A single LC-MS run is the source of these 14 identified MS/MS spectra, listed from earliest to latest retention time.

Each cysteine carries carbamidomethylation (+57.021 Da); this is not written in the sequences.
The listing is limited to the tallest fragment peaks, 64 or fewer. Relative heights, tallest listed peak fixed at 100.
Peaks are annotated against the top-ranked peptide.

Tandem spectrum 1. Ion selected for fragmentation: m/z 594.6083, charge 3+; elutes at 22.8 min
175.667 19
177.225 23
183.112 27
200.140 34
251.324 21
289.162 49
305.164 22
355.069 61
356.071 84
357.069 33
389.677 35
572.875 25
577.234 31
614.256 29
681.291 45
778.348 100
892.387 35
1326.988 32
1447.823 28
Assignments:
| m/z | ion |
|---|---|
| 200.140 | a2+ |
| 289.162 | y2+ |
| 389.677 | y6++ |
| 681.291 | y5+ |
| 778.348 | y6+ |
| 892.387 | y7+ |
Putative IDs: {"QVEEEFKNPNYDNR": 0.90}
Precursor mass error: +0.8 ppm
Protein's organism: Saccharomyces cerevisiae
Measured neutral mass: 1780.803 Da
Stretches of unproven order: Q1-K7, N10-D12, N13-R14

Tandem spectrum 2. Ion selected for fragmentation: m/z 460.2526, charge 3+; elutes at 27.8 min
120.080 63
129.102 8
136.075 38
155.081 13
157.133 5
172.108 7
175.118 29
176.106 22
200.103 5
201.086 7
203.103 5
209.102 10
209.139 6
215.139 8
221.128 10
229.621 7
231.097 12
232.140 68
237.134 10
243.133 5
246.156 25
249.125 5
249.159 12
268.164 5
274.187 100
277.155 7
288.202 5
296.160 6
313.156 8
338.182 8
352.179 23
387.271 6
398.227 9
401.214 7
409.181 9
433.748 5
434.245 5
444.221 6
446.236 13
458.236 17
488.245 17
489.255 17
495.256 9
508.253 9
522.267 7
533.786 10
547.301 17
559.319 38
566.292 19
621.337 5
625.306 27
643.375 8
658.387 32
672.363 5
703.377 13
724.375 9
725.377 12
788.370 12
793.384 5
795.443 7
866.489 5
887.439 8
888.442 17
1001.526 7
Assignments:
| m/z | ion |
|---|---|
| 172.108 | a2+ |
| 175.118 | y1+ |
| 200.103 | b2+ |
| 274.187 | y2+ |
| 296.160 | b3-NH3+ |
| 352.179 | b7-H2O++ |
| 398.227 | y7++ |
| 409.181 | int. AEAH |
| 433.748 | y8++ |
| 446.236 | y4+ |
| 495.256 | b5-H2O+ |
| 533.786 | y10++ |
| 559.319 | y5+ |
| 566.292 | b6-H2O+ |
| 658.387 | y6+ |
| 795.443 | y7+ |
| 866.489 | y8+ |
Putative IDs: {"QALAEAHVIGDVR": 0.99}
Precursor mass error: -0.4 ppm
Protein's organism: Saccharomyces cerevisiae
Measured neutral mass: 1377.736 Da
Stretches of unproven order: Q1-A2, A4-E5, G10-D11
Probably mixed in: FTEIYVHSPER/3 at m/z 459.90, with b2+ 249.125, y3+ 401.214, y4+ 488.245, y5+ 625.306, y6+ 724.375, y7+ 887.439

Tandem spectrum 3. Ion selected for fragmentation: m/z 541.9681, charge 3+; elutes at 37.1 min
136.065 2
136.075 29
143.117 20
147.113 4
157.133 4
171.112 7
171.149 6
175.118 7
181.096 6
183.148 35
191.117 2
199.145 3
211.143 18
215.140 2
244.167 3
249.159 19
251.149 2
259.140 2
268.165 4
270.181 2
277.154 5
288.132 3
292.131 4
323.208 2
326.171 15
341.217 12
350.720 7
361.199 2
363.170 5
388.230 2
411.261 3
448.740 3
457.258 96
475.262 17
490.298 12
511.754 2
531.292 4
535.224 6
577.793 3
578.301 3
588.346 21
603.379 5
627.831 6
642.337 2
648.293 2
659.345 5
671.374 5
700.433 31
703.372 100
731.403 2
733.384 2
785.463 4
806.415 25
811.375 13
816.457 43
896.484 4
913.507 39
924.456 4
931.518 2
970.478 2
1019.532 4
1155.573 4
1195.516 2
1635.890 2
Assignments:
| m/z | ion |
|---|---|
| 136.075 | Imm-Y |
| 175.118 | y1+ |
| 249.159 | a2+ |
| 259.140 | b2-H2O+ |
| 277.154 | b2+ |
| 350.720 | y6++ |
| 490.298 | y4+ |
| 603.379 | y5+ |
| 700.433 | y6+ |
| 811.375 | b7+ |
| 924.456 | b8+ |
Putative IDs: {"YLGPHNEIPLTLTR": 0.90}
Precursor mass error: +2.7 ppm
Protein's organism: Saccharomyces cerevisiae
Measured neutral mass: 1622.882 Da
Stretches of unproven order: Y1-L2, G3-E7, T11-T13

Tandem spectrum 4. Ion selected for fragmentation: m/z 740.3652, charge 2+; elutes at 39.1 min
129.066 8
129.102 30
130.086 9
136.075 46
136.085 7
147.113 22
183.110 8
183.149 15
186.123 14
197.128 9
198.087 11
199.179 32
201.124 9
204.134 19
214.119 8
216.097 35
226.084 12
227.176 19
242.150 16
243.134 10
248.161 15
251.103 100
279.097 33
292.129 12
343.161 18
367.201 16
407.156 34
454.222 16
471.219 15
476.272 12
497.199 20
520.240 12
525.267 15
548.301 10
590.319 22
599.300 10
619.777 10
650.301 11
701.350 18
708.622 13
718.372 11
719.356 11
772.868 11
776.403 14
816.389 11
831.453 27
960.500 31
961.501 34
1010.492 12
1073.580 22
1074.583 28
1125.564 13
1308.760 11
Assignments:
| m/z | ion |
|---|---|
| 129.102 | y1-H2O+ |
| 130.086 | y1-NH3+ |
| 136.075 | Imm-Y |
| 147.113 | y1+ |
| 242.150 | int. QL |
| 243.134 | int. LE |
| 248.161 | y2+ |
| 251.103 | a2+ |
| 279.097 | b2+ |
| 292.129 | int. YQ |
| 343.161 | int. NDL |
| 407.156 | b3+ |
| 471.219 | int. LQND |
| 476.272 | y4+ |
| 520.240 | b4+ |
| 590.319 | y5+ |
| 701.350 | y6-NH3+ |
| 718.372 | y6+ |
| 831.453 | y7+ |
| 960.500 | y8+ |
| 961.501 | y8+ isotope |
| 1073.580 | y9+ |
| 1074.583 | y9+ isotope |
Putative IDs: {"DYQLELQNDLTK": 0.90}
Precursor mass error: -6.4 ppm
Protein's organism: Saccharomyces cerevisiae
Measured neutral mass: 1478.716 Da
Stretches of unproven order: D1-Y2, D9-L10

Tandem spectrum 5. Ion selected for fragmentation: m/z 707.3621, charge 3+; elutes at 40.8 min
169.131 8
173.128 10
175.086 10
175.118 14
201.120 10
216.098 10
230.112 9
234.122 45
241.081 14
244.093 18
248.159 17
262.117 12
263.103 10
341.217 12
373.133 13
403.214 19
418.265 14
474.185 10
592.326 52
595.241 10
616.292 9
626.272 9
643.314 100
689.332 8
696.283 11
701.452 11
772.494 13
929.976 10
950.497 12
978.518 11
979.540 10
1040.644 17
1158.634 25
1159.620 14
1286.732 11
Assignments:
| m/z | ion |
|---|---|
| 201.120 | y4-NH3++ |
| 234.122 | a2+ |
| 248.159 | y2+ |
| 262.117 | b2+ |
| 373.133 | int. NEE |
| 418.265 | y4+ |
| 701.452 | y7+ |
| 772.494 | y8+ |
| 929.976 | y17++ |
| 1158.634 | y11+ |
| 1286.732 | y12+ |
Putative IDs: {"NFTNEEVKEEQAALVAVTK": 0.90}
Precursor mass error: -7.2 ppm
Protein's organism: Saccharomyces cerevisiae
Measured neutral mass: 2119.064 Da
Stretches of unproven order: N1-F2, T3-V7, E9-Q11, A13-V15, A16-V17, T18-K19

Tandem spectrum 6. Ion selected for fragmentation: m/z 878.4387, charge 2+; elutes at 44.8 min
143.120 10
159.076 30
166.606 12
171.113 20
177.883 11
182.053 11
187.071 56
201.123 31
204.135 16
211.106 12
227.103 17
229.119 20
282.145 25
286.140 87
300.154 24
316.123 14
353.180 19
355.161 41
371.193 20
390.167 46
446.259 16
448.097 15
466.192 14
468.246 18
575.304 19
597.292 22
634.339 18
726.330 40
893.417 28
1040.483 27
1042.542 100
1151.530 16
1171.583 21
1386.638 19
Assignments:
| m/z | ion |
|---|---|
| 159.076 | a2+ |
| 187.071 | b2+ |
| 204.135 | y2+ |
| 286.140 | b3+ |
| 300.154 | int. ADL |
| 353.180 | int. QEL-H2O |
| 355.161 | int. EPQ |
| 371.193 | int. QEL |
| 446.259 | y4+ |
| 468.246 | int. LEPQ |
| 575.304 | y5+ |
| 597.292 | int. PQELE |
| 726.330 | int. PQELEE |
| 1042.542 | y9+ |
| 1171.583 | y10+ |
Putative IDs: {"DAVADLEPQELEELGK": 0.90}
Precursor mass error: +3.1 ppm
Protein's organism: Saccharomyces cerevisiae
Measured neutral mass: 1754.863 Da
Stretches of unproven order: D1-A2, A4-L6, P8-L11, E13-L14, G15-K16

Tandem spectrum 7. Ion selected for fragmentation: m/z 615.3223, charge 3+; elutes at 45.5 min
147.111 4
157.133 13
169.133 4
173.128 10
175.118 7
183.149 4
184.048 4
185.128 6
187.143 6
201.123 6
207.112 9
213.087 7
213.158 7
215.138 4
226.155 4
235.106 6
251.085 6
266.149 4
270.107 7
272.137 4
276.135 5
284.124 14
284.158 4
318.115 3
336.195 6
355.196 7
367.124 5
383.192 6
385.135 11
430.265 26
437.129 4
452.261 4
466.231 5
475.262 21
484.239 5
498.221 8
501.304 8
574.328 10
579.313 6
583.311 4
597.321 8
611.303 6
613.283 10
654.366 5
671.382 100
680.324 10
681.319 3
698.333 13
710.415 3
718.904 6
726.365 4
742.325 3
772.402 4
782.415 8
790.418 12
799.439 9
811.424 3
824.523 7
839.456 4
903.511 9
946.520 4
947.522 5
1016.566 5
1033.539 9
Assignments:
| m/z | ion |
|---|---|
| 173.128 | a2+ |
| 175.118 | y1+ |
| 201.123 | b2+ |
| 207.112 | int. SF-CO |
| 235.106 | int. SF |
| 266.149 | int. PVS-H2O |
| 270.107 | int. PGD |
| 272.137 | y2-NH3+ |
| 276.135 | int. FQ |
| 284.158 | int. PVS |
| 336.195 | y6++ |
| 355.196 | b4+ |
| 385.135 | int. PGDD |
| 475.262 | y4+ |
| 498.221 | int. PGDDL |
| 574.328 | y5+ |
| 611.303 | int. PGDDLI |
| 671.382 | y6+ |
| 680.324 | b7-H2O+ |
| 698.333 | b7+ |
| 782.415 | y7-NH3+ |
| 799.439 | y7+ |
| 811.424 | b8+ |
| 1033.539 | y9+ |
Putative IDs: {"LSPGDDLISFQPVSVNR": 0.99}
Precursor mass error: -1.4 ppm
Protein's organism: Saccharomyces cerevisiae
Measured neutral mass: 1842.945 Da
Stretches of unproven order: L1-S2, P3-G4, D5-L7, S9-F10, S14-N16

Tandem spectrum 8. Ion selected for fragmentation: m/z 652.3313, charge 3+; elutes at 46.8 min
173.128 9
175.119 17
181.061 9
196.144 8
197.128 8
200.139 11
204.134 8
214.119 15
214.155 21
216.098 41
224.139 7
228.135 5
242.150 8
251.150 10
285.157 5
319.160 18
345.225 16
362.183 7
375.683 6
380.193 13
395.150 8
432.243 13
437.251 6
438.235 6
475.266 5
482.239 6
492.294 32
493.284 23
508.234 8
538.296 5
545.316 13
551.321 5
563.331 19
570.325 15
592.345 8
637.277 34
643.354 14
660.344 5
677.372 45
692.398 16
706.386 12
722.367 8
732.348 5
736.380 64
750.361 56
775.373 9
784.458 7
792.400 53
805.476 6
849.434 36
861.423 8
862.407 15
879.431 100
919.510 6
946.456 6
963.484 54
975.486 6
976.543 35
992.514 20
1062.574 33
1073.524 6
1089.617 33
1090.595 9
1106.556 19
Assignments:
| m/z | ion |
|---|---|
| 175.119 | y1+ |
| 200.139 | int. NL-CO |
| 214.119 | int. VN |
| 228.135 | int. NL |
| 251.150 | int. HL |
| 345.225 | y3+ |
| 362.183 | int. HLE-H2O |
| 375.683 | b6++ |
| 380.193 | int. HLE |
| 395.150 | b3+ |
| 475.266 | y4-NH3+ |
| 482.239 | b8++ |
| 492.294 | y4+ |
| 508.234 | b4+ |
| 563.331 | y5+ |
| 637.277 | b5+ |
| 660.344 | y6-NH3+ |
| 677.372 | y6+ |
| 722.367 | a6+ |
| 732.348 | b13++ |
| 750.361 | b6+ |
| 775.373 | y7-NH3+ |
| 792.400 | y7+ |
| 849.434 | b7+ |
| 861.423 | y8-H2O+ |
| 862.407 | y8-NH3+ |
| 879.431 | y8+ |
| 975.486 | y9-NH3+ |
| 992.514 | y9+ |
| 1106.556 | y10+ |
Putative IDs: {"CPHLEIVNLSDNAFGLR": 0.99}
Precursor mass error: -0.5 ppm
Protein's organism: Saccharomyces cerevisiae
Measured neutral mass: 1953.972 Da
Stretches of unproven order: C1-H3, G15-L16

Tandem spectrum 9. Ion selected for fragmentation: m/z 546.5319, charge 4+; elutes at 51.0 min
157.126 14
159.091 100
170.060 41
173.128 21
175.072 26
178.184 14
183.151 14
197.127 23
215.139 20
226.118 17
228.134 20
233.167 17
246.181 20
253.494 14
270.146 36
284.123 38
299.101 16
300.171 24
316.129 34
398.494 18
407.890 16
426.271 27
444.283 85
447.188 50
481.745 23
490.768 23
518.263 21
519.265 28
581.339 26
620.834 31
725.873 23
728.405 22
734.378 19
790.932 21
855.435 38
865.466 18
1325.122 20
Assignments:
| m/z | ion |
|---|---|
| 159.091 | Imm-W |
| 175.072 | b2+ |
| 228.134 | int. IN |
| 246.181 | y2+ |
| 270.146 | b3-H2O+ |
| 300.171 | int. LW |
| 316.129 | int. WE |
| 426.271 | y4-H2O+ |
| 444.283 | y4+ |
| 481.745 | y8-NH3++ |
| 581.339 | y5+ |
| 725.873 | y12-NH3++ |
| 728.405 | y6+ |
| 734.378 | y12++ |
| 855.435 | y14++ |
| 865.466 | y7+ |
Putative IDs: {"SSLWEINNFINHFHPTVK": 0.99}
Precursor mass error: +1.2 ppm
Protein's organism: Saccharomyces cerevisiae
Measured neutral mass: 2182.098 Da
Stretches of unproven order: L3-W4, E5-I6, N7-N11, P15-T16, V17-K18

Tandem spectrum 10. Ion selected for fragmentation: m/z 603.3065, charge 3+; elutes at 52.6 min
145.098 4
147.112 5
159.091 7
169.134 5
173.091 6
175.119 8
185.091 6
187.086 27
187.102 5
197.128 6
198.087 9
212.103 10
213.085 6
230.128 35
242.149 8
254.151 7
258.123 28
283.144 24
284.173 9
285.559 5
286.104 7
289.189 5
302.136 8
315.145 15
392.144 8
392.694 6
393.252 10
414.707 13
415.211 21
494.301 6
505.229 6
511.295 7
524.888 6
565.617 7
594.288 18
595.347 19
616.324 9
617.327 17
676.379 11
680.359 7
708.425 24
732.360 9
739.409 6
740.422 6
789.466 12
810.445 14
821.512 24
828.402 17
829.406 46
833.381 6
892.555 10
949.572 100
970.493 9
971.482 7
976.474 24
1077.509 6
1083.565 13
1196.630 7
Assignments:
| m/z | ion |
|---|---|
| 147.112 | y1+ |
| 283.144 | a2+ |
| 284.173 | y2+ |
| 511.295 | y4+ |
| 739.409 | y6+ |
| 810.445 | y7+ |
| 970.493 | y8+ |
| 1083.565 | y9+ |
| 1196.630 | y10+ |
Putative IDs: {"FYTAELLCALDNLHK": 0.90}
Precursor mass error: +0.1 ppm
Protein's organism: Saccharomyces cerevisiae
Measured neutral mass: 1806.898 Da
Stretches of unproven order: F1-E5, L10-D11, N12-L13
Probably mixed in: AWGALITTFVK/2 at m/z 603.85, with b2+ 258.123, b3+ 315.145, y3+ 393.252, y5+ 595.347, y6+ 708.425, y7+ 821.512, y8+ 892.555, y9+ 949.572

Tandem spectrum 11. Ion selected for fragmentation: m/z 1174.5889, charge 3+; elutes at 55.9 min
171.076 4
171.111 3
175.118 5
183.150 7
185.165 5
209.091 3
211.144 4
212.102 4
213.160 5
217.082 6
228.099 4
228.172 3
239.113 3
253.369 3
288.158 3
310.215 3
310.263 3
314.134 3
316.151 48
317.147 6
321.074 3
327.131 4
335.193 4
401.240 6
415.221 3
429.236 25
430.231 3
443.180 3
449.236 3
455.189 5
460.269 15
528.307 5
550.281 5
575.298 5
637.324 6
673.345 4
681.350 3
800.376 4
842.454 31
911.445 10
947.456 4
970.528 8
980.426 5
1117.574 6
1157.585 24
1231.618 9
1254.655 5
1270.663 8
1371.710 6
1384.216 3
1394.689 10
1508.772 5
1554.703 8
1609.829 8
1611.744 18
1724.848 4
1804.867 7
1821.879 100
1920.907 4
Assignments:
| m/z | ion |
|---|---|
| 317.147 | int. TNT |
| 327.131 | int. PND |
| 335.193 | y3+ |
| 430.231 | b5+ |
| 449.236 | y4+ |
| 455.189 | int. PNDQ |
| 550.281 | y5+ |
| 637.324 | y6+ |
| 800.376 | y7+ |
| 947.456 | y8+ |
| 980.426 | b10-H2O+ |
| 1157.585 | y10+ |
| 1231.618 | b24++ |
| 1270.663 | y11+ |
| 1371.710 | y12+ |
| 1508.772 | y13+ |
| 1554.703 | b16-NH3+ |
| 1609.829 | y14+ |
Putative IDs: {"LSTGAPNDQNSNGTTLDLITHTLPIFYSTNTSK": 0.90}
Precursor mass error: +3.6 ppm
Protein's organism: Saccharomyces cerevisiae
Measured neutral mass: 3520.745 Da
Stretches of unproven order: L1-A5, P6-I19, T31-K33

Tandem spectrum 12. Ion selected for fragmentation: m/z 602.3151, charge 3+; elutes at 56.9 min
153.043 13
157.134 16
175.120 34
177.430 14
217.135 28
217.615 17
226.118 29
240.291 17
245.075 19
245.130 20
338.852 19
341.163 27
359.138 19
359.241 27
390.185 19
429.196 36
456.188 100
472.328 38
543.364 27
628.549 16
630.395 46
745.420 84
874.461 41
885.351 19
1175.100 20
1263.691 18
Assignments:
| m/z | ion |
|---|---|
| 175.120 | y1+ |
| 359.241 | y3+ |
| 429.196 | b4+ |
| 472.328 | y4+ |
| 543.364 | y5+ |
| 630.395 | y6+ |
| 745.420 | y7+ |
| 874.461 | y8+ |
Putative IDs: {"IDEAIELFEDSAILAR": 0.99}
Precursor mass error: -1.1 ppm
Protein's organism: Saccharomyces cerevisiae
Measured neutral mass: 1803.923 Da
Stretches of unproven order: I1-A4, I5-F8, L14-A15

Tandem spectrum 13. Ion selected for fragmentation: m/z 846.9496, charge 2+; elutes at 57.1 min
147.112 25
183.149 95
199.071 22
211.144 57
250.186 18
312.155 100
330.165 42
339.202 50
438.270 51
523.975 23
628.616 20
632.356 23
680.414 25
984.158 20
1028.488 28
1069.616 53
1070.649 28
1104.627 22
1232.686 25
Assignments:
| m/z | ion |
|---|---|
| 147.112 | y1+ |
| 199.071 | b2-H2O+ |
| 312.155 | b3-H2O+ |
| 330.165 | b3+ |
| 339.202 | int. PLQ |
| 438.270 | int. PLQV |
| 632.356 | y6+ |
| 1069.616 | y10+ |
| 1232.686 | y11+ |
Putative IDs: {"ESIMYPLQVIESVGK": 0.90}
Precursor mass error: +2.5 ppm
Protein's organism: Saccharomyces cerevisiae
Measured neutral mass: 1691.885 Da
Stretches of unproven order: E1-I3, P6-V9, I10-G14

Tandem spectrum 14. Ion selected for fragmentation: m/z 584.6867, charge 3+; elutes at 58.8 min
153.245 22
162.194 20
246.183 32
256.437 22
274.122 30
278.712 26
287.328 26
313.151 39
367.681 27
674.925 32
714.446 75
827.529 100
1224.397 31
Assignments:
| m/z | ion |
|---|---|
| 246.183 | y2+ |
| 274.122 | b3+ |
| 313.151 | int. PTN |
| 674.925 | y12-NH3++ |
| 714.446 | y6+ |
| 827.529 | y7+ |
Putative IDs: {"AAMLPTNIILLQNLVK": 0.90}
Precursor mass error: +0.2 ppm
Protein's organism: Saccharomyces cerevisiae
Measured neutral mass: 1751.038 Da
Stretches of unproven order: A1-M3, L4-I9, L11-L14, V15-K16

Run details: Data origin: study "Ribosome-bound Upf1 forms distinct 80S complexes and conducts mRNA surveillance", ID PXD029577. The biological source of the sample is Saccharomyces cerevisiae. Recorded for this sample: method: Orbitrap Fusion Lumos, C-terminal FLAG tag dataset. The protein sample was treated with trypsin for digestion.